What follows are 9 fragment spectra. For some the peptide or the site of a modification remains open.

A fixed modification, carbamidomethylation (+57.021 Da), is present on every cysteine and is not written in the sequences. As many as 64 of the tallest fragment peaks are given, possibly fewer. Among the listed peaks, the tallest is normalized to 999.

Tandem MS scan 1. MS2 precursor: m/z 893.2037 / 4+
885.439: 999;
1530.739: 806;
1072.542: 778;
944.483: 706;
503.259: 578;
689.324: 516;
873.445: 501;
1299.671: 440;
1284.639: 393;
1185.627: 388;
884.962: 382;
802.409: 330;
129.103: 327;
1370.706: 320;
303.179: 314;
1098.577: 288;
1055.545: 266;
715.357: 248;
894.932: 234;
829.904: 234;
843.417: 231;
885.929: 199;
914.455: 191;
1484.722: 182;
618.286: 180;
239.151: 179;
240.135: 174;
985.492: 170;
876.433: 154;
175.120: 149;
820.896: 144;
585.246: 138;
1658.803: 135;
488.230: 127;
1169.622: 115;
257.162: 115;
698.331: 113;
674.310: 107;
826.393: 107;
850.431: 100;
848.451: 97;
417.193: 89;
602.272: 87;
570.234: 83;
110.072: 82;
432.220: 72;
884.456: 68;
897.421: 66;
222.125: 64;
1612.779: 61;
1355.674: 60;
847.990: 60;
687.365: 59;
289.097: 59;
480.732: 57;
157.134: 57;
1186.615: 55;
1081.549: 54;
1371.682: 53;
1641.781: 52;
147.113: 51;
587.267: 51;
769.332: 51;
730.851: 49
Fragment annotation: 129.10 [y1-H2O], 1055.55 [y19^2], 674.31 [b12^2], 850.43 [y8], 110.07 [H immonium], 480.73 [b9^2], 157.13 [a2], 147.11 [y1], 730.85 [b13^2]
Proposed peptide: ALEHVDGTHVCQLPEDQKGNIHLKPSFSDGLK
Conf.: 60%
Alternative assignments: anything else, probability 40%

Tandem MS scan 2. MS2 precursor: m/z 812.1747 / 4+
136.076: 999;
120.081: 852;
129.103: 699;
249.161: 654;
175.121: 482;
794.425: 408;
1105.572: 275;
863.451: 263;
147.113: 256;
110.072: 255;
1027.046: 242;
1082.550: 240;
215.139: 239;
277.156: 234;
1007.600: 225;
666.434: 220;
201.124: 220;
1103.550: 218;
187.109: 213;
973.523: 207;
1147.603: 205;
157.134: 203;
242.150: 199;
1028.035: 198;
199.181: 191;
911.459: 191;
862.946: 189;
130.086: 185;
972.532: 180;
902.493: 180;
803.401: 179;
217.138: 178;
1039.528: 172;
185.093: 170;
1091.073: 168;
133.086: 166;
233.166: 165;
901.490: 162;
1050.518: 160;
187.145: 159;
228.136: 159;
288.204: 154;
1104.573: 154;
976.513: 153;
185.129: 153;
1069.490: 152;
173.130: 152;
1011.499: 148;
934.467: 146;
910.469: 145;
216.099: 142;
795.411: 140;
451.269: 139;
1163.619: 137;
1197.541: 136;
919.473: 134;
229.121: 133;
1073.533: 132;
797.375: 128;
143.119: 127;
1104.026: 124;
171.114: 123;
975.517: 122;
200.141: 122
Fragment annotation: 136.08 [Y immonium], 129.10 [y1-H2O], 249.16 [a2], 863.45 [y14^2 isotope], 147.11 [y1], 1027.05 [y17^2], 1082.55 [y18-NH3^2], 277.16 [b2], 1147.60 [y19^2], 911.46 [y7], 862.95 [y14^2], 130.09 [y1-NH3], 1039.53 [y8], 1091.07 [y18^2], 976.51 [y16^2], 934.47 [b9-H2O], 910.47 [y15-H2O^2], 919.47 [y15^2]
Proposed peptide: YLTTADSSLLQTNIALQLMEKSQKEYEK
Conf.: 90%
Elemental formula: C142H233N35O49S
Mass error: +4.9 ppm
Backbone bonds with an ion: 10 of 27
Protein's organism: Homo sapiens
Order taken from the database: Y1-L2, T3-L9, A15-E20, S22-E27

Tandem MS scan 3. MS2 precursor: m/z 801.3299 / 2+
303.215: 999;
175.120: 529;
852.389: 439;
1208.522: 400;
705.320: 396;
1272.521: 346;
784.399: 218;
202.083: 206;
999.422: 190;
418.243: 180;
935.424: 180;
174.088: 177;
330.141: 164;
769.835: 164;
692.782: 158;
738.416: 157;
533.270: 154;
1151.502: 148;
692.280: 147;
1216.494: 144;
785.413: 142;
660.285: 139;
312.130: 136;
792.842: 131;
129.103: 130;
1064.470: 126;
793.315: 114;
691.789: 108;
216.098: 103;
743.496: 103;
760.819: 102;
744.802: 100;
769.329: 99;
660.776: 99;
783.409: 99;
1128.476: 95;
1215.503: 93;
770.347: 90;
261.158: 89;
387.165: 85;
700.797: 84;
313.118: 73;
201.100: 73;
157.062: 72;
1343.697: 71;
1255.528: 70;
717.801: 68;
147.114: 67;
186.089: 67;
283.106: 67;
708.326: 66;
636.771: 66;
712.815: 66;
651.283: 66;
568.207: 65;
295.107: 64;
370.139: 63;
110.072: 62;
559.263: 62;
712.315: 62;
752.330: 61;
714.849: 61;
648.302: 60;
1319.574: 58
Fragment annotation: 303.22 [y2], 175.12 [y1], 852.39 [y7], 1208.52 [y11-CH4SO], 705.32 [y6], 1272.52 [y11], 202.08 [b2], 999.42 [y8], 418.24 [y3], 935.42 [y8-CH4SO], 174.09 [a2], 330.14 [b3], 769.84 [prec-CH4SO^2 isotope], 692.78 [y12-NH3^2 isotope], 533.27 [y4], 1151.50 [y10-CH4SO], 692.28 [y12-NH3^2], 312.13 [b3-H2O], 1064.47 [y9-CH4SO], 691.79 [y12-H2O^2], 216.10 [int SQ], 769.33 [prec-CH4SO^2], 1128.48 [y9], 1215.50 [y10], 387.17 [b4], 700.80 [y12^2], 313.12 [b3-NH3], 186.09 [int QG], 636.77 [y11^2], 370.14 [b4-NH3], 648.30 [y5]
Proposed peptide: NSQGSEM[Oxidation]FGDDDKR
Conf.: 99%
Elemental formula: C62H96N20O28S
Mass error: +1.8 ppm
Backbone bonds with an ion: 12 of 13
Protein's organism: Homo sapiens
Order taken from the database: N1-S2

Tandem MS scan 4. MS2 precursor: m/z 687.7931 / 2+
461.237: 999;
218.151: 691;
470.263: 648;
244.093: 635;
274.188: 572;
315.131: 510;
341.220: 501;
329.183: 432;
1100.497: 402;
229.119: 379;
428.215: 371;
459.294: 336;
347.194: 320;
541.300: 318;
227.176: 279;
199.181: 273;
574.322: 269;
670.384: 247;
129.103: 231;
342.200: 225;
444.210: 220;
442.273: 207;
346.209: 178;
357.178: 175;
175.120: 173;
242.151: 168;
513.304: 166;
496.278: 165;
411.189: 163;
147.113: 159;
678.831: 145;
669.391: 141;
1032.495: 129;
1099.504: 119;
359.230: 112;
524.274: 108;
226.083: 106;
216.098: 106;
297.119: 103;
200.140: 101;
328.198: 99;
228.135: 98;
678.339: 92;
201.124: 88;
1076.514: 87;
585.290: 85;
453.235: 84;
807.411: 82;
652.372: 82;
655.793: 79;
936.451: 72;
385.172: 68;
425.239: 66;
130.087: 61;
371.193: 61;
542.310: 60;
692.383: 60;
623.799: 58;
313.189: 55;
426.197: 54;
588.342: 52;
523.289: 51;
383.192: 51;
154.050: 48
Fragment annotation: 175.12 [y1], 1076.51 [y10-CH4SO], 807.41 [y7], 655.79 [prec-CH4SO^2], 936.45 [y8], 692.38 [y6]
Proposed peptide: SM[Oxidation]GM[Oxidation]EDAFNKGR
Conf.: 90%
Elemental formula: C54H87N17O21S2
Mass error: +0.9 ppm
Backbone bonds with an ion: 4 of 11
Protein's organism: Homo sapiens
Order taken from the database: S1-M4, A7-G11

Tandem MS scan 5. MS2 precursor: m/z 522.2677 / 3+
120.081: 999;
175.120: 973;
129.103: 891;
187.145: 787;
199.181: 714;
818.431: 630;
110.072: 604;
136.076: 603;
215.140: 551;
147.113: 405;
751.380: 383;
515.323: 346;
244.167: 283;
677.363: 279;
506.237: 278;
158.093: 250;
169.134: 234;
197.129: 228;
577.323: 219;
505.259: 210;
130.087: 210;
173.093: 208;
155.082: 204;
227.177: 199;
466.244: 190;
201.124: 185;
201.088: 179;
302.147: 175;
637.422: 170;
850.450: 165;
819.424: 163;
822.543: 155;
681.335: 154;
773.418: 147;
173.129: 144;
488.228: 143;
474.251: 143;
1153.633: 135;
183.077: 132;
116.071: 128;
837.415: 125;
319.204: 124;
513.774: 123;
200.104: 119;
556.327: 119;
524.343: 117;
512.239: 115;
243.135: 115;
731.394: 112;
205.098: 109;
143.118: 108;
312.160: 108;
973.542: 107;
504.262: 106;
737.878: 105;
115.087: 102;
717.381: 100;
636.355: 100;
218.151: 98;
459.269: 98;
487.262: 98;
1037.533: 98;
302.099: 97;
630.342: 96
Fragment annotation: 129.10 [y1-H2O], 215.14 [a2], 147.11 [y1], 130.09 [y1-NH3], 201.12 [y2-NH3], 773.42 [y8-CH4SO], 837.42 [y8], 243.14 [b2], 218.15 [y2], 1037.53 [y10]
Proposed peptide: LEGDLSLADKGM[Oxidation]TAK
Conf.: 90%
Elemental formula: C65H113N17O25S
Mass error: -0.1 ppm
Backbone bonds with an ion: 5 of 14
Protein's organism: Homo sapiens
Order taken from the database: L1-E2, G3-L5, S6-L7, A8-T13

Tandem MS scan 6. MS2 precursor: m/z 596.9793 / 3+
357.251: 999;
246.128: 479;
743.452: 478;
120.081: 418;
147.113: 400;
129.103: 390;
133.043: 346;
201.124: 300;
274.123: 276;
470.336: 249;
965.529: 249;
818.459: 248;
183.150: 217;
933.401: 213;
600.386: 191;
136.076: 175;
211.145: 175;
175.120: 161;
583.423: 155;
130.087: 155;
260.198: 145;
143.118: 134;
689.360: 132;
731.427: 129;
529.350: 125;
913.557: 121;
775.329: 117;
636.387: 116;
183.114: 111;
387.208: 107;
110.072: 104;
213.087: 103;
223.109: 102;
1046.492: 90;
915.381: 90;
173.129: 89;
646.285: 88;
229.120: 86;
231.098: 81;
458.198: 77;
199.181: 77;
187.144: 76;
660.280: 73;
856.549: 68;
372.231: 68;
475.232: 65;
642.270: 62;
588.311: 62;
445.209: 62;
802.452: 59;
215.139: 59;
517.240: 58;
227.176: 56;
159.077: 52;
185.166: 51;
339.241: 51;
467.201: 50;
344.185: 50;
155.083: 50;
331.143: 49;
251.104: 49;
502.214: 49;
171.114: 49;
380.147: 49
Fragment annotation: 357.25 [y3], 246.13 [a2], 743.45 [y6], 147.11 [y1], 129.10 [y1-H2O], 133.04 [a1], 274.12 [b2], 470.34 [y4], 183.15 [int LP-CO], 933.40 [b8], 211.15 [int LP], 583.42 [y5], 130.09 [y1-NH3], 260.20 [y2], 143.12 [int GL-CO], 913.56 [y8], 775.33 [b6], 387.21 [int LCL], 213.09 [int ET-H2O], 1046.49 [b9], 915.38 [b8-H2O], 646.29 [b5], 231.10 [int ET], 458.20 [b8-H2O^2], 199.18 [int LL-CO], 856.55 [y7], 372.23 [y6^2], 517.24 [b4], 227.18 [int LL], 159.08 [int TG], 339.24 [y3-H2O], 467.20 [b8^2], 331.14 [int GLC], 502.21 [int KDEE], 171.11 [int GL]
Proposed peptide: CIKDEETGLCLLPLK
Conf.: 99%
Elemental formula: C77H133N19O25S2
Mass error: -0.0 ppm
Backbone bonds with an ion: 12 of 14
Protein's organism: Homo sapiens
Order taken from the database: C1-I2, K3-D4

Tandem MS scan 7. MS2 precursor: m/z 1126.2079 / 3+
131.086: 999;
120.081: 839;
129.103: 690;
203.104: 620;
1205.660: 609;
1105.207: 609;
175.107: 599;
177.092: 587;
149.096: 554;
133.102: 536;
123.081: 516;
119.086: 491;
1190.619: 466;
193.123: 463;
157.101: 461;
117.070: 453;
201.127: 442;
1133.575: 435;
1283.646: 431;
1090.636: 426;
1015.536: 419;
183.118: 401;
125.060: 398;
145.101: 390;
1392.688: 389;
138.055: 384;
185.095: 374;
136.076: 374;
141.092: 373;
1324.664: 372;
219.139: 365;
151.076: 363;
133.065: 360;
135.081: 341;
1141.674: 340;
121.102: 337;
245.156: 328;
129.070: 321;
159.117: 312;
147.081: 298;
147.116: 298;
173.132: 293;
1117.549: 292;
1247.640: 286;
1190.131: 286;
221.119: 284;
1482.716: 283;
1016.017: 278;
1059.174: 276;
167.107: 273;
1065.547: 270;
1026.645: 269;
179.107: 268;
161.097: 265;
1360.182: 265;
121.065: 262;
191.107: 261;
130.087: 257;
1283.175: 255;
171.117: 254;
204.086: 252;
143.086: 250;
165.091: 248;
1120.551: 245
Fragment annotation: 120.08 [F immonium], 203.10 [b2], 1205.66 [y10], 175.11 [a2], 1133.58 [y19^2], 1090.64 [y9], 185.10 [b2-H2O], 136.08 [Y immonium], 1247.64 [y21^2], 1190.13 [y20^2], 1026.65 [y9-CH4SO], 1283.18 [y22^2], 1120.55 [prec-NH3^3]
Proposed peptide: TTFDEAM[Oxidation]ADLHTLSEDSYKDSTLIM[Oxidation]QLLR
Conf.: 60%
Alternative assignments: anything else, probability 40%

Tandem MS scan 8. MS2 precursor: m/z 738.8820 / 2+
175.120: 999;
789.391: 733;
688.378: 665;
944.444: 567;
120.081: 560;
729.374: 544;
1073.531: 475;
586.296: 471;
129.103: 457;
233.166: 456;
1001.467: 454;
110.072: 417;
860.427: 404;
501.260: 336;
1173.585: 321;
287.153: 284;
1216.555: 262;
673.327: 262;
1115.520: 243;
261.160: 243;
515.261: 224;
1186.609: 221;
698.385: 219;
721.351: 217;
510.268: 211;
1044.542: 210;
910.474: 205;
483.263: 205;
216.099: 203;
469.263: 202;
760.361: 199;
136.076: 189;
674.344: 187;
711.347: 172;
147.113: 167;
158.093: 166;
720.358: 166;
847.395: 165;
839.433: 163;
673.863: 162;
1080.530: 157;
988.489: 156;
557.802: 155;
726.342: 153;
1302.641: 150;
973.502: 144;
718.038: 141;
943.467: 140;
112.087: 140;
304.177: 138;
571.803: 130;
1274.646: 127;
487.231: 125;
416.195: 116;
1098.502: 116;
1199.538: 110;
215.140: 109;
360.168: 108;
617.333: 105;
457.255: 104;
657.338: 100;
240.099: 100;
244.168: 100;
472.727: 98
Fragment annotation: 175.12 [y1], 789.39 [b7], 688.38 [y6], 120.08 [F immonium], 860.43 [b8], 1173.59 [y11], 287.15 [b2-NH3], 1044.54 [y10], 158.09 [y1-NH3], 988.49 [b9], 1302.64 [b12], 973.50 [y9], 112.09 [R-NH3 immonium], 304.18 [b2], 1274.65 [a12], 487.23 [b4-NH3], 416.20 [b3-NH3], 617.33 [b5], 657.34 [b6-NH3]
Proposed peptide: FREALGDAQQSVR
Conf.: 99%
Elemental formula: C62H101N21O21
Mass error: +0.9 ppm
Backbone bonds with an ion: 8 of 12
Protein's organism: Homo sapiens
Order taken from the database: F1-R2, G6-D7, Q10-V12

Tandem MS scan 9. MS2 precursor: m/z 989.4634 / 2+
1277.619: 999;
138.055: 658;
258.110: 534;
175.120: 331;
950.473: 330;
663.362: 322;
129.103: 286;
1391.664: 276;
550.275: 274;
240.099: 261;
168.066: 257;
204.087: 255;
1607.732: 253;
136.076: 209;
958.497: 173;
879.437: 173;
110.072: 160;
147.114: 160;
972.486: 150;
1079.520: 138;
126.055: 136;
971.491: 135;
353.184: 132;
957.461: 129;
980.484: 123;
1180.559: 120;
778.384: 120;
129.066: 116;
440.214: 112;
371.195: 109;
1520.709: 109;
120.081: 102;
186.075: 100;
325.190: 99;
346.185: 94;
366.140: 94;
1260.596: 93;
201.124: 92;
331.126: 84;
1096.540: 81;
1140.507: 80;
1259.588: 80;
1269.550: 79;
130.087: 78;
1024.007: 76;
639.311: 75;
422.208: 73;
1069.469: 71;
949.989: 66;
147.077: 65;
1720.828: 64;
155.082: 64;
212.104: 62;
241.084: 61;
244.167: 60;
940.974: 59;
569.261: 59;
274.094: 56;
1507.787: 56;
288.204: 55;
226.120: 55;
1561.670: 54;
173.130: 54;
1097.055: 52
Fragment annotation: 1277.62 [y12], 258.11 [b2], 175.12 [y1], 950.47 [y9], 663.36 [y6], 1391.66 [y13], 550.28 [y5], 240.10 [b2-H2O], 1607.73 [y15], 879.44 [y8], 1079.52 [y10], 353.18 [b3-H2O], 1180.56 [y11], 778.38 [y7], 440.21 [b4-H2O], 371.20 [b3], 1520.71 [y14], 120.08 [F immonium], 346.19 [y3], 1260.60 [y12-NH3], 201.12 [int IS], 331.13 [int SEN], 639.31 [y12^2], 1720.83 [y16], 212.10 [int NP], 241.08 [b2-NH3], 569.26 [b5-H2O], 173.13 [int IS-CO]
Proposed peptide: EQISENPTEATDIGFGNR
Conf.: 99%
Elemental formula: C82H128N24O33
Mass error: +2.4 ppm
Backbone bonds with an ion: 14 of 17
Protein's organism: Homo sapiens
Order taken from the database: E1-Q2, G14-F15, G16-N17

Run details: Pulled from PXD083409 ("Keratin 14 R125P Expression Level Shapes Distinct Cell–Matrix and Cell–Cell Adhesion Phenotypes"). The biological source of the sample is Homo sapiens. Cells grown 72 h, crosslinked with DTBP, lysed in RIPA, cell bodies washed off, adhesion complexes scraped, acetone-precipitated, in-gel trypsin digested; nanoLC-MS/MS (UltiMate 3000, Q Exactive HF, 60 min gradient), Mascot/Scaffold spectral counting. Conditions of this sample: material: integrin adhesion complexes from keratinocytes; time: 72 h culture; extract: DTBP-crosslinked integrin adhesion complex isolation, in-gel trypsin digestion. Digested with trypsin. MS used: Q Exactive HF.